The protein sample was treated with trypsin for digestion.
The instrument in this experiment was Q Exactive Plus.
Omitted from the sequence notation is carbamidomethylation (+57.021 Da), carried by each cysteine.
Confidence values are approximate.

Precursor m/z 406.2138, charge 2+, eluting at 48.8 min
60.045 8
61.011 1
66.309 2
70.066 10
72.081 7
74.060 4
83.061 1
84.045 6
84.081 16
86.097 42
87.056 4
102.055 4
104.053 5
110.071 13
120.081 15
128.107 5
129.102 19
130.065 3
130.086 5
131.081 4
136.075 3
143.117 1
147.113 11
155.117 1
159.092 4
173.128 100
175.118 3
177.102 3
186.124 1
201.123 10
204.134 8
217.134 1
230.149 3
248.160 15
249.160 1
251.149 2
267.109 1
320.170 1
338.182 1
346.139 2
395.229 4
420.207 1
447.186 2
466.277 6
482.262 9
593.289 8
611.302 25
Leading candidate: SIESFTK - high
Modified residues: none | Explained intensity: 76% | Bonds covered: 5 of 6 | Specificity: one end was not made by the enzyme | Order taken from the database: S1-I2
Matched peaks: 147.113 is y1, 248.160 is y2, 395.229 is y3, 482.262 is y4, 611.302 is y5, 201.123 is b2, 129.102 is y1-H2O, 130.086 is y1-NH3, 230.149 is y2-H2O, 593.289 is y5-H2O, 60.045 is a1, 173.128 is a2, 74.060 is immonium T, 84.045 is immonium E-H2O, 84.081 is immonium K-NH3, 86.097 is immonium L/I, 102.055 is immonium E, 120.081 is immonium F